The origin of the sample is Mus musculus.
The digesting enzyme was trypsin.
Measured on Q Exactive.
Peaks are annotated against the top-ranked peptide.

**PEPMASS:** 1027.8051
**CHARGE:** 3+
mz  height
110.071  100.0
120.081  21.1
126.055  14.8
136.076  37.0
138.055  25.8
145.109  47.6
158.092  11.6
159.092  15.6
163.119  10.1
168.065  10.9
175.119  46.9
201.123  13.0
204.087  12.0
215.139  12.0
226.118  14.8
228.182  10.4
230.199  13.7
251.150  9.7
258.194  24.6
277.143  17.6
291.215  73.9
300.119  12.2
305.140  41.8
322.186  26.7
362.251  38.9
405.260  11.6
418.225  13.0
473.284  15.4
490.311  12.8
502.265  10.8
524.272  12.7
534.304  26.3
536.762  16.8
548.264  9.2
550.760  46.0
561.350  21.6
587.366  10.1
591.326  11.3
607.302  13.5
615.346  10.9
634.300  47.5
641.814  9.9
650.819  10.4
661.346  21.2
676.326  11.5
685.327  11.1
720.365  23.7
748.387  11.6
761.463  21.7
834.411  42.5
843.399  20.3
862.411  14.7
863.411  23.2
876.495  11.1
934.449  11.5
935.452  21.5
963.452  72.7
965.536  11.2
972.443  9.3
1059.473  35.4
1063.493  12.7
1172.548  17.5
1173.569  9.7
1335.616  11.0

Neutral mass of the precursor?
A neutral mass of 3080.393 Da follows from (m/z − 1.00728) × 3.

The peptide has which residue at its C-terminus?
It is arginine (R).

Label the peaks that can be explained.
y1 +R	175.119
y2 +F	322.186
y3(2+) +E	226.118
y6 +TYQ	843.399
y7 +E	972.443
y8 +S	1059.473
y9 +L	1172.548
y10 +Y	1335.616
b1 +(+144.10)-L	258.194
b2 +F	405.260
b3 +E	534.304
b4 +G	591.326
b5 +E	720.365
b6 +N	834.411
b7 +E	963.452
b8(2+) +H	550.760
b9(2+) +L	607.302
b10(2+) +S	650.819
y1-NH3	158.092
b10-H2O(2+)	641.814
b11-H2O(2+)	685.327
a1	230.199
a7	935.452
internal LS	201.123
internal HL	251.150
Imm-H	110.071
Imm-F	120.081
Imm-Y	136.076
whole tag	145.109

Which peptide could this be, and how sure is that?
1) (+144.10)-LFEGENEHLSSMNNYLSETYQEFR: confident